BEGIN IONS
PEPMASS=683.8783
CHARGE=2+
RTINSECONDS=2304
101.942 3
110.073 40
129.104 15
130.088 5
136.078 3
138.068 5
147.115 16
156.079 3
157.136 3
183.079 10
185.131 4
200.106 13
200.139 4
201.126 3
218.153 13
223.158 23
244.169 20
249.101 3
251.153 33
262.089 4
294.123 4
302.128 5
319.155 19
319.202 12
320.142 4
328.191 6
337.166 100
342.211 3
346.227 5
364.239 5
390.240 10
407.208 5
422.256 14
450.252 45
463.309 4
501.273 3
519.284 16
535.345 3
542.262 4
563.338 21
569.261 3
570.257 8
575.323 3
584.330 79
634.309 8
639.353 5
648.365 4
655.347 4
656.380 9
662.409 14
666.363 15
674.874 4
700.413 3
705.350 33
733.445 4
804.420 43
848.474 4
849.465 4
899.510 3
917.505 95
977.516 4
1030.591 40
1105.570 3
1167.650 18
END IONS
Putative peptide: AQHILVADEATAK
Probability correct: 0.99
Other contenders: none
Modified residues: none | Intensity explained: 85% | Bonds covered: 12 of 12 | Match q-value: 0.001 | From protein: Foldase protein PrsA (prsA, A0AAW9K2S6) | Protein positions: 142-154 | Taxon: Carnobacterium maltaromaticum | Cleavage: one end was not made by the enzyme | Order not shown by the fragments: none
Marked peaks:
b3: 337.166
y9: 917.505
y11 2+: 584.330
b4: 450.252
y8: 804.420
y10: 1030.591
imm. H: 110.073
internal HI: 251.153
y7: 705.350
internal HI-CO: 223.158
b5: 563.338
b3-H2O: 319.155
y11: 1167.650
y5: 519.284
y1: 147.115
y1-H2O: 129.104
a4: 422.256
b6: 662.409
y2: 218.153
b2: 200.106
y3: 319.202
y4: 390.240
b2-NH3: 183.079
y6: 634.309
y1-NH3: 130.088
y12-H2O 2+: 639.353
internal HIL: 364.239
b3-NH3: 320.142
b7: 733.445
b8: 848.474
internal HILV: 463.309
parent-H2O 2+: 674.874
b9: 977.516
y12 2+: 648.365
y11-H2O 2+: 575.323
a5: 535.345
y5-H2O: 501.273
y2-NH3: 201.126

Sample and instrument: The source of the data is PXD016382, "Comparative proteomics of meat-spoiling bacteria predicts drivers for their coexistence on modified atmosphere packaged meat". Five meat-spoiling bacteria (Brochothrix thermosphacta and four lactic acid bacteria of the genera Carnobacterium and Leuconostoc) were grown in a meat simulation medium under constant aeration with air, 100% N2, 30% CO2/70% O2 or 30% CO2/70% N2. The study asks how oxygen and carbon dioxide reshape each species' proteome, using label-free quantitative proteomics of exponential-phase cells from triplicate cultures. The sample: material: bacterial cells; medium: meat simulation medium; time: exponential growth phase. The digesting enzyme was trypsin. The instrument was Q Exactive HF-X, and the fragmentation method was HCD.